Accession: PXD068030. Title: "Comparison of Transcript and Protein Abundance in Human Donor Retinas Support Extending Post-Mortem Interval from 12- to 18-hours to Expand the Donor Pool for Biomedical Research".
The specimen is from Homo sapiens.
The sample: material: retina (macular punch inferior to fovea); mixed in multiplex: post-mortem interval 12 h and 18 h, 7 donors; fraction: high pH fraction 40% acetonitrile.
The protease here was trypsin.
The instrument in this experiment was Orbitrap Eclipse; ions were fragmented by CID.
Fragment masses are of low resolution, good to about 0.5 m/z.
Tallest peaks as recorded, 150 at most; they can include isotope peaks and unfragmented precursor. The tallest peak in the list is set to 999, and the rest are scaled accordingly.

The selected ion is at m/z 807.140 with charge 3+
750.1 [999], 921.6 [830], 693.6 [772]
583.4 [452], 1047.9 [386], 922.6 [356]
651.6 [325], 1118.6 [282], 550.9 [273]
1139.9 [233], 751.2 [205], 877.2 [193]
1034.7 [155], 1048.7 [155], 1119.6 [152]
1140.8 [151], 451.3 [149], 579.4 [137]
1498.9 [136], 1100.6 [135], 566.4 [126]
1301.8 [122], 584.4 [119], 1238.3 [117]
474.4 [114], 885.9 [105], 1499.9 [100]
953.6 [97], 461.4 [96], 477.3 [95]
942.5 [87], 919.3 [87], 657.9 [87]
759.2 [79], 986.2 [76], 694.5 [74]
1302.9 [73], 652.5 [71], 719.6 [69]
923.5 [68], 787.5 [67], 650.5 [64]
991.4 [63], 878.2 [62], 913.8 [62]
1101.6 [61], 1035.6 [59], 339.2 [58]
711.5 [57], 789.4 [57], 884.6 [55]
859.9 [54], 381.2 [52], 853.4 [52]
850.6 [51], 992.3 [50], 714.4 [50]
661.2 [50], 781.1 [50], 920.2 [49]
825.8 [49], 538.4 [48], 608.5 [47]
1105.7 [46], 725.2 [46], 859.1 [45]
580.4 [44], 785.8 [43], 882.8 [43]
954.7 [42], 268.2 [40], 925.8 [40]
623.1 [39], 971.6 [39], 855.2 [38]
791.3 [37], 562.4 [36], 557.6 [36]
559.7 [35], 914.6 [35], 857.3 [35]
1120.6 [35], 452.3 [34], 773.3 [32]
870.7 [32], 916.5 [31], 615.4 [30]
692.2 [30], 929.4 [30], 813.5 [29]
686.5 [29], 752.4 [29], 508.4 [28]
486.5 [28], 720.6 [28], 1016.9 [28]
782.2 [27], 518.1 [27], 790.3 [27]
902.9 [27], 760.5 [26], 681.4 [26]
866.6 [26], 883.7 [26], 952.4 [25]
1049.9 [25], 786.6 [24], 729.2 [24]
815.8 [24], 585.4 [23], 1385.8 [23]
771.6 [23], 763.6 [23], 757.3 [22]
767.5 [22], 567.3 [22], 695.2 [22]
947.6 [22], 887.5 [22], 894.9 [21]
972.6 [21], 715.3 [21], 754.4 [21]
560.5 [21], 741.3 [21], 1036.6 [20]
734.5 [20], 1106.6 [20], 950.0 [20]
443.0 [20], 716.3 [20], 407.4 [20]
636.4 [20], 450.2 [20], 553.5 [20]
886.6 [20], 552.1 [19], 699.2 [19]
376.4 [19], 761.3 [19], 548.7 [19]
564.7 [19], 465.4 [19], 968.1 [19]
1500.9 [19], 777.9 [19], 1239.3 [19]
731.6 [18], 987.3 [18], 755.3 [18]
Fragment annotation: y8^2+ 461.4, y5-NH3 566.4, y5-NH3 iso1 567.3, y5 583.4, y5 iso1 584.4, y12^2+ 651.6, b9^2+ 657.9, b10^2+ 693.6, y6 711.5, b3 714.4, b3 iso1 715.3, b11^2+ 750.1, b4 813.5, b5 884.6, b14^2+ 919.3, y8 921.6, y8 iso1 922.6, b6-H2O 953.6, b6-H2O iso1 954.7, b6 971.6, b6 iso1 972.6, y9 1034.7, y9 iso1 1035.6, b7-H2O 1100.6, b7-H2O iso1 1101.6, y10 1105.7, y10 iso1 1106.6, b7 1118.6, b7 iso1 1119.6, y12 1301.8, y12 iso1 1302.9, b10 1385.8, b11 1498.9, b11 iso1 1499.9
Possible identities:
1. [TMTpro]-VFYVASFPVALPLQPPTLR | 99%
Calculated monoisotopic mass: 2418.4000 Da; Protein match: Sterile alpha motif domain-containing protein 11 (SAMD11, Q96NU1); Order not fixed by the main ion series: V1-Y3, P8-V9, P12-L13, P15-R19